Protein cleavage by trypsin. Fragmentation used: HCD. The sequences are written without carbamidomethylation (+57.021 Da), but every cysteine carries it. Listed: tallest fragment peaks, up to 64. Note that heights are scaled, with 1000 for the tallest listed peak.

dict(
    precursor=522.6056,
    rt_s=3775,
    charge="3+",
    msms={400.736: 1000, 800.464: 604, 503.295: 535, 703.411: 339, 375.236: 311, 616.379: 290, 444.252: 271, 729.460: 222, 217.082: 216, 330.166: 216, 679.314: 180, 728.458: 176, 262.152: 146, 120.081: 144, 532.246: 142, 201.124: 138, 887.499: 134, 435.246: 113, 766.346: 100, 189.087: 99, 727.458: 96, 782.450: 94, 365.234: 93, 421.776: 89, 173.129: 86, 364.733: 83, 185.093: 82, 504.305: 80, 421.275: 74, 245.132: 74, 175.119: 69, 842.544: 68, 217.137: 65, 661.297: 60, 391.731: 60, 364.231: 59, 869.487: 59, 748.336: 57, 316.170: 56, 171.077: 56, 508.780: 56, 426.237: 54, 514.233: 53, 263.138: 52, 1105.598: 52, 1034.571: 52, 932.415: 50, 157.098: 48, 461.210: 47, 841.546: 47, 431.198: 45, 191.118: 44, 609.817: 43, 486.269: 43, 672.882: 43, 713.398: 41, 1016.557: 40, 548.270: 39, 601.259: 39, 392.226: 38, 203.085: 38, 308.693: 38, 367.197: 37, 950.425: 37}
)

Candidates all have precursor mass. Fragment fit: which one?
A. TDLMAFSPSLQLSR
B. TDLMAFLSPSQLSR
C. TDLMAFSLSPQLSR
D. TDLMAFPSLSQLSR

Answer A: TDLMAFSPSLQLSR. Totals of matched b and y ions: 20 for A, 13 for B, 16 for C and 14 for D.

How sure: 99%
Ions assigned: 400.736 -> y7 2+, 800.464 -> y7, 503.295 -> y4, 703.411 -> y6, 375.236 -> y3, 616.379 -> y5, 444.252 -> y8 2+, 217.082 -> b2, 330.166 -> b3, 679.314 -> b6, 262.152 -> y2, 120.081 -> Imm-F, 532.246 -> b5, 201.124 -> int. SL, 887.499 -> y8, 435.246 -> y8-H2O 2+, 766.346 -> b7, 189.087 -> a2, 782.450 -> y7-H2O, 173.129 -> int. SL-CO, 185.093 -> int. SP, 245.132 -> int. LM, 175.119 -> y1, 217.137 -> int. LM-CO, 661.297 -> b6-H2O, 391.731 -> y7-H2O 2+, 869.487 -> y8-H2O, 748.336 -> b7-H2O, 316.170 -> int. LMA, 508.780 -> y9-H2O 2+, 426.237 -> int. PSLQ, 514.233 -> b5-H2O, 1105.598 -> y10, 1034.571 -> y9, 932.415 -> b9-H2O, 157.098 -> int. SP-CO, 461.210 -> b4, 431.198 -> int. DLMA, 609.817 -> y11-H2O 2+, 486.269 -> y4-NH3, 1016.557 -> y9-H2O, 392.226 -> y7-NH3 2+, 203.085 -> int. MA, 308.693 -> y5 2+, 950.425 -> b9